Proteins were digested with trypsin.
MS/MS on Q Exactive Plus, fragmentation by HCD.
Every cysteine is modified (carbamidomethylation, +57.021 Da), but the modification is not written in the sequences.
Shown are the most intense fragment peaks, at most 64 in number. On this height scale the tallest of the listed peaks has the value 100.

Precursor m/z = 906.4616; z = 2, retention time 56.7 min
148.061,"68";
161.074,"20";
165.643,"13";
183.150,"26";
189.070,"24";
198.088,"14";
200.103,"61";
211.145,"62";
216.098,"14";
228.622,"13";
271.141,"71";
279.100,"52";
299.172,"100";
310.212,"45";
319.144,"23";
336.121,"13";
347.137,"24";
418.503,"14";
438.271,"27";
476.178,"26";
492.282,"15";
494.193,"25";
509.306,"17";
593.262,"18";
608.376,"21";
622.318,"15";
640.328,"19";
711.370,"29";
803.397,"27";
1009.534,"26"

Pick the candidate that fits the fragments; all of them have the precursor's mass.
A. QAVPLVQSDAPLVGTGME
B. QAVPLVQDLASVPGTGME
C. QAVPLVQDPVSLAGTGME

A, that is, QAVPLVQSDAPLVGTGME. Looking at matched b and y ions, we get 11 for A, 8 for B and 8 for C.

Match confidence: 99%
Interpreted peaks:
y1: 148.061
int GM-CO: 161.074
int PL-CO: 183.150
int GM: 189.070
int QS-H2O: 198.088
b2: 200.103
int PL: 211.145
int QS: 216.098
y2: 279.100
b3: 299.172
int VPL: 310.212
y3: 336.121
int GTGM: 347.137
int PLVQ: 438.271
y5-H2O: 476.178
b5-NH3: 492.282
y5: 494.193
b5: 509.306
y6: 593.262
b6: 608.376
int PLVQSD: 640.328
y8: 803.397
b10: 1009.534